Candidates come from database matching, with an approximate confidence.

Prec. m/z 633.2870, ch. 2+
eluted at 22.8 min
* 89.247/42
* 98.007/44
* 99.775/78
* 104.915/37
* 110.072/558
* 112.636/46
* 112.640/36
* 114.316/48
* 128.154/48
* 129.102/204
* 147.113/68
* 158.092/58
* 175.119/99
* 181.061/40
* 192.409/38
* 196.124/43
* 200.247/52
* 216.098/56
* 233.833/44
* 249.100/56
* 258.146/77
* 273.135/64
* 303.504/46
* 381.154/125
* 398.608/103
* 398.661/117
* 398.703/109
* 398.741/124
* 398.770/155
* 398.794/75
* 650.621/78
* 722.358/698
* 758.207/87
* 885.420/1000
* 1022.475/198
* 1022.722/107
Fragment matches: 110.072 = imm. H, 158.092 = y1-NH3, 175.119 = y1, 216.098 = a2, 381.154 = b3, 722.358 = y6, 885.420 = y7, 1022.475 = y8
Call: NEHYNQASFR 90%
Mods: none
Error: +0.7 ppm
Explained intensity: 57%
Backbone bonds with an ion: 4 of 9
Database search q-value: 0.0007
Observed mass: 1264.559 Da
Residues the ladder does not order: N1-E2, N5-F9

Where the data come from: Species of origin: Schistosoma mansoni. Enzymatic digestion was performed using trypsin.